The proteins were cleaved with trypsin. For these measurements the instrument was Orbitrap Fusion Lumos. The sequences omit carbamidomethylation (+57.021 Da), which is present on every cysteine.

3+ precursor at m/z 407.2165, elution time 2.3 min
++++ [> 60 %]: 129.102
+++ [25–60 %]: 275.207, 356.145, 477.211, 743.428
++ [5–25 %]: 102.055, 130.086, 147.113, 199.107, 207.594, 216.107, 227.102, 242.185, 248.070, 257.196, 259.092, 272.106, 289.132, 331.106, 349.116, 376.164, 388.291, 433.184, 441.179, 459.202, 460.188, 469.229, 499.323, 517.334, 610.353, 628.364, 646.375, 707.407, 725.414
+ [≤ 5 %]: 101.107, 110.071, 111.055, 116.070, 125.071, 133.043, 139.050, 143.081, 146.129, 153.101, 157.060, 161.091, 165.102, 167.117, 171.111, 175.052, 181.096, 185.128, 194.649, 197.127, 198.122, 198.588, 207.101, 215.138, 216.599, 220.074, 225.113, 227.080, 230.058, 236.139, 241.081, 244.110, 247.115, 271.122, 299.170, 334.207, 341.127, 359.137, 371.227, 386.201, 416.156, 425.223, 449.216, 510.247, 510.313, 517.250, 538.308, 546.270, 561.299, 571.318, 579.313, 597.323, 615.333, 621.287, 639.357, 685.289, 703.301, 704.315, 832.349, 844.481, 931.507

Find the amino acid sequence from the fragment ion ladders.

Precursor: m/z 407.2165; charge: 3+; neutral mass: 1218.628 Da.

y ions: C-terminus first, starting mass water plus a proton (19.018):
y1 147.113: +128.095 = K
y2 275.207: +128.094 = K
y3 388.291: +113.084 = L/I
y4 517.334: +129.043 = E
y5 646.375: +129.041 = E
y6 743.428: +97.053 = P
y7 844.481: +101.053 = T
y8 931.507: +87.026 = S
The last y ion falls 288.13 short of MH+, which corresponds to a gap that may be C(+57.02) + K (this step gives no order)

b ladder (N-terminus first), start = proton (1.007):
b2 289.132: +288.125 = a gap that may be C(+57.02) + K (this step gives no order)
b3 376.164: +87.032 = S
b4 477.211: +101.047 = T
b6 703.301: +226.090 = a gap that may be E + P (this step gives no order)
b7 832.349: +129.048 = E
Beyond the last b ion, up to the whole peptide (MH+, less water): 369.28 = a gap (residues unknown)

So far the sequence reads <gap 288.125>STPEELKK, with masses in place of the unread parts. Read L as L or I.

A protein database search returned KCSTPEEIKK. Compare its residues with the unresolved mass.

KC(+57.02) weighs 288.126, for the gap of 288.125.
Its calculated mass is 1218.628 Da, and the precursor gives 1218.628.

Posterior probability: 99%
Annotated peaks:
101.107,a1+
102.055,imm. E
129.102,y1-H2O+
130.086,y1-NH3+
133.043,imm. C(cam)
147.113,y1+
171.111,TP-CO internal
181.096,TP-H2O internal
194.649,y3++
199.107,TP internal
220.074,CS-CO internal
227.102,PE internal
230.058,CS-H2O internal
241.081,EE-H2O internal
242.185,IK internal
248.070,CS internal
257.196,y2-H2O+
259.092,EE internal
271.122,b2-H2O+
272.106,b2-NH3+
275.207,y2+
289.132,b2+
331.106,CST-H2O internal
349.116,CST internal
356.145,PEE internal
359.137,b3-NH3+
371.227,EIK internal
376.164,b3+
388.291,y3+
449.216,a4+
459.202,b4-H2O+
460.188,b4-NH3+
469.229,PEEI internal
477.211,b4+
499.323,y4-H2O+
517.334,y4+
546.270,y9++
597.323,PEEIK internal
628.364,y5-H2O+
646.375,y5+
703.301,b6+
725.414,y6-H2O+
743.428,y6+
832.349,b7+
844.481,y7+
931.507,y8+